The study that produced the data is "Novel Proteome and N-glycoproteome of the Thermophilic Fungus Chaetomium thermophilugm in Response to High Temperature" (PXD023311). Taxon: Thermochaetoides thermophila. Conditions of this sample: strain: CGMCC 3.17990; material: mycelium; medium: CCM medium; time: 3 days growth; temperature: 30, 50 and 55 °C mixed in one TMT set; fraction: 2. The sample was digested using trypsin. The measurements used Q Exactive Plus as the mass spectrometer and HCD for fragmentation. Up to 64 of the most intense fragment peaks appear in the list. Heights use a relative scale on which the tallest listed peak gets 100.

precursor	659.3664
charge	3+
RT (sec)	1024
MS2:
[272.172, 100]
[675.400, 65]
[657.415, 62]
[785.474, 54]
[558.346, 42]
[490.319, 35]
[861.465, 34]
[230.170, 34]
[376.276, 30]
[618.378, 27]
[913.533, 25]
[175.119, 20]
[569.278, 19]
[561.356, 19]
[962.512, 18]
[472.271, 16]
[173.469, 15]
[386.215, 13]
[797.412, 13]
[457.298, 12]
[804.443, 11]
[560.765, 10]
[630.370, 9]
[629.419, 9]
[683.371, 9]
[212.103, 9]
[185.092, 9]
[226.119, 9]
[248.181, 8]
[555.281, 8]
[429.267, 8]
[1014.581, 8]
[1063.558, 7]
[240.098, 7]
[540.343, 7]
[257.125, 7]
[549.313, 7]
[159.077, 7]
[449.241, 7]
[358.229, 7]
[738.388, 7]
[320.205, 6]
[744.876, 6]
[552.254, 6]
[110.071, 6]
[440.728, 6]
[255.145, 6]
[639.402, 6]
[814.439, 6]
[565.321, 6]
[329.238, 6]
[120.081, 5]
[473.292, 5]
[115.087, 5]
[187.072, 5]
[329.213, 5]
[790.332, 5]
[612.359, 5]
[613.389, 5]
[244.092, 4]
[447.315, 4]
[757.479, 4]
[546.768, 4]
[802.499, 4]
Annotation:
y1 +K[TMT6plex] 376.276
y2 +N 490.319
y3 +A 561.356
y4 +G 618.378
y5 +G 675.400
y6 +E 804.443
y7 +G 861.465
y8 +T 962.512
y9 +T 1063.558
b1 +[TMT6plex]-V 329.238
b2 +Q 457.298
b3 +T 558.346
b4 +V 657.415
b5 +Q 785.474
b6 +Q 913.533
b7 +T 1014.581
y2-NH3 473.292
b4-H2O 639.402
a4 629.419
a5 757.479
internal TG 159.077
internal GE 187.072
internal GEG 244.092
internal QQ 257.125
cleaved tag 230.170
Top hit: [TMT6plex]-VQTVQQTTGEGGANK[TMT6plex] (high)
Monoisotopic mass: 1975.0740 Da
Mass error: +1.7 ppm
Intensity explained: 57%
Bond coverage: 14 of 14
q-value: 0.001
Precursor neutral mass: 1975.077 Da
Order taken from the database: none